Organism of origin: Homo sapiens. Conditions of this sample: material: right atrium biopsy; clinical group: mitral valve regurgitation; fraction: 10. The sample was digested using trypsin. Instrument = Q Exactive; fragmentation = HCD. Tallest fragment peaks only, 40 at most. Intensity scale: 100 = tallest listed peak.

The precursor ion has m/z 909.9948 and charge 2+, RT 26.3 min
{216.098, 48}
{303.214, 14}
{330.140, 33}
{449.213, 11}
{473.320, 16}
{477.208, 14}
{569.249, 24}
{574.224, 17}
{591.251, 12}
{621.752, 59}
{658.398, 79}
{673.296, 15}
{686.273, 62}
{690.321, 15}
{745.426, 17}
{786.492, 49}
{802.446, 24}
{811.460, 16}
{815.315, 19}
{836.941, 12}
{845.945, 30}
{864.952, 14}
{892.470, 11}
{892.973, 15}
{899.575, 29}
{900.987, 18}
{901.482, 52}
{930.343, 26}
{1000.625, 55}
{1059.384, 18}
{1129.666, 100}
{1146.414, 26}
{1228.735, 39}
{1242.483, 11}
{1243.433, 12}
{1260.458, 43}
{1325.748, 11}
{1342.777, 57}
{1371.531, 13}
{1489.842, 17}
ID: TNNFNVETLKGQAVRK [99%]
Formula: C78H131N25O25
Calculated mass: 1817.9748 Da
Mass error: +0.1 ppm
Matched intensity: 65%
Bond coverage: 12 of 15
Measured neutral mass: 1817.975 Da
Stretches of unproven order: T1-N2, G11-Q12, A13-V14
Peak annotations: b2 (216.098), y2 (303.214), b3 (330.140), a4 (449.213), y4 (473.320), b4 (477.208), b5-NH3 (574.224), b5 (591.251), y6 (658.398), b6-NH3 (673.296), b6 (690.321), y13++ (745.426), y7 (786.492), y14++ (802.446), b15++ (836.941), y8 (899.575), prec-H2O++ (900.987), prec-NH3++ (901.482), y9 (1000.625), y10 (1129.666), y11 (1228.735), y12-NH3 (1325.748), y12 (1342.777), y13 (1489.842)